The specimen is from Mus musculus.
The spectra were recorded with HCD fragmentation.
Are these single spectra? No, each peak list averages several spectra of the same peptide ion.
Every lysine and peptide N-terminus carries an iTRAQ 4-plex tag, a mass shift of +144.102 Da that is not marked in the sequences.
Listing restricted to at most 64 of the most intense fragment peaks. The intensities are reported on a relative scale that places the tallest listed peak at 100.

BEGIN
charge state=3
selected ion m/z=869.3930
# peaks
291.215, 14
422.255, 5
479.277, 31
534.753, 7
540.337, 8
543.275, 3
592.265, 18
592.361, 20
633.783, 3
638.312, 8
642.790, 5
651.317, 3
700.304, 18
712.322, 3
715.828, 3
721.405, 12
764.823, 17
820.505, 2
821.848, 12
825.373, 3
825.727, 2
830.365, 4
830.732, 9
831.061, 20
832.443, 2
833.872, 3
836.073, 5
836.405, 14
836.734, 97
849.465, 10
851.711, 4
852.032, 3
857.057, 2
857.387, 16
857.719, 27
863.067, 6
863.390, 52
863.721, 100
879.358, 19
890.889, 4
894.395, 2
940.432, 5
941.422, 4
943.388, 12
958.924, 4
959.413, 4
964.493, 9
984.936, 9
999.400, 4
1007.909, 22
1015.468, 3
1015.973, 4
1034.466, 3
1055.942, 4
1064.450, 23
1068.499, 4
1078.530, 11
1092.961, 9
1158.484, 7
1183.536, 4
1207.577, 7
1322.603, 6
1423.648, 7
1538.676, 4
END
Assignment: RAS[+79.9663]VSTNQDTDENDQELGMK, 0.75; alternatively RASVS[+79.9663]TNQDTDENDQELGMK, 0.20; alternatively RASVST[+79.9663]NQDTDENDQELGMK, 0.05
Too few site-determining ions to place the modification firmly.
Source protein: 182 kDa tankyrase-1-binding protein (Tnks1bp1, P58871)
Protein's organism: Mus musculus
Peak identities for the first candidate: 291.22 y1; 422.26 y2; 479.28 y3; 534.75 b8^2; 540.34 b4-H3PO4; 543.28 b9-H3PO4^2; 592.27 b9^2; 592.36 y4; 633.78 b10-H2O^2; 638.31 b4; 642.79 b10^2; 651.32 b11-H3PO4^2; 700.30 b11^2; 712.32 y11^2; 721.41 y5; 764.82 b12^2; 821.85 b13^2; 830.37 b14-H3PO4^2; 832.44 y6-NH3; 833.87 y13^2; 836.73 precursor-H3PO4^3; 849.47 y6; 863.39 precursor-H2O^3; 863.72 precursor-NH3^3; 879.36 b14^2; 890.89 y14^2; 894.40 b15-H3PO4^2; 940.43 b7; 941.42 y15^2; 943.39 b15^2; 958.92 b16-H3PO4^2; 959.41 b16-H3PO4^2 13C; 964.49 y7; 984.94 y16^2; 999.40 b16-NH3^2; 1007.91 b16^2; 1015.47 b17-H3PO4^2; 1015.97 b17-H3PO4^2 13C; 1034.47 y17^2; 1055.94 b17-NH3^2; 1064.45 b17^2; 1068.50 b8; 1078.53 y8; 1092.96 b18^2; 1158.48 b19^2; 1207.58 y9; 1322.60 y10; 1423.65 y11; 1538.68 y12